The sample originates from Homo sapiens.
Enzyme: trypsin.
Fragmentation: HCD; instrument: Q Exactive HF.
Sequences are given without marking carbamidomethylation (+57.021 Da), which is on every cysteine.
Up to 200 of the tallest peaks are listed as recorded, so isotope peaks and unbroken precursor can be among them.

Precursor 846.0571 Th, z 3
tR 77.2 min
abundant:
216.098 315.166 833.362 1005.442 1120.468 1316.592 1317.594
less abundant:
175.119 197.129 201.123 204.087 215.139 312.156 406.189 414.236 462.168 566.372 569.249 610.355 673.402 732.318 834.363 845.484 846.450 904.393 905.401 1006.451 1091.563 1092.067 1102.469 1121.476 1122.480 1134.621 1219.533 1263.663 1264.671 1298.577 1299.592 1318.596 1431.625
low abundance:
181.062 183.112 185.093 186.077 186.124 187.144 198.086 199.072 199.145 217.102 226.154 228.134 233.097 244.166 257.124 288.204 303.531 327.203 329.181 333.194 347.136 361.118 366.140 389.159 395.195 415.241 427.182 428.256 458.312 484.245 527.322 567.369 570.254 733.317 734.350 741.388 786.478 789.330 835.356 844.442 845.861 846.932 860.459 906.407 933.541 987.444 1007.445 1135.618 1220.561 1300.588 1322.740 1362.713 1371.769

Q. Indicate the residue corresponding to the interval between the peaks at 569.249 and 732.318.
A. A gap of 163.069 fits tyrosine (Y), residue mass 163.063.

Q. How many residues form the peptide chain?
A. 22 amino acid residues.

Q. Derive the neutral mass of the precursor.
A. 2535.149 Da, calculated as (m/z − 1.00728) × 3.

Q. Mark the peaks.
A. y1 +R = 175.119, y3 +CA = 406.189, y4 +Y = 569.249, y5 +Y = 732.318, y6 +T = 833.362, y7 +A = 904.393, y8 +T = 1005.442, y9 +D = 1120.468, y10 +V = 1219.533, y11 +P = 1316.592, y12 +D = 1431.625, b2 +SQ = 216.098, b3 +V = 315.166, b4 +V = 414.236, b5 +L = 527.322, b8 +TMT = 860.459, b11 +NMD = 1220.561, y3-NH3 = 389.159, y8-H2O = 987.444, y9-H2O = 1102.469, y11-H2O = 1298.577, b2-H2O = 198.086, b2-NH3 = 199.072, b6-H2O = 610.355, b7-H2O = 741.388, int. LT-CO = 187.144, int. PV = 197.129, int. VV = 199.145, int. LT = 215.139, int. QV = 228.134, int. TM = 233.097, int. DPV = 312.156, int. QVV = 327.203, int. MTN = 347.136, int. NMD = 361.118, int. DPVD = 427.182, int. TNMD = 462.168, b2 isotope = 217.102, b4 isotope = 415.241, y4 isotope = 570.254, y5 isotope = 733.317, y6 isotope = 834.363, y7 isotope = 905.401, y7 2nd isotope = 906.407, y8 isotope = 1006.451, y9 isotope = 1121.476, y9 2nd isotope = 1122.480, y11 isotope = 1317.594, y11 2nd isotope = 1318.596

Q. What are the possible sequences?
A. SQVVLTMTNMDPVDTATYYCAR
Match confidence: confident, 99%

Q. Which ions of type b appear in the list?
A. b2, b3, b4, b5, b8 and b11.

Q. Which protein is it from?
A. Immunoglobulin heavy variable 2-26 (IGHV2-26, A0A0B4J1V2), residues 97 to 118.

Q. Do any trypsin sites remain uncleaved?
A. None were missed.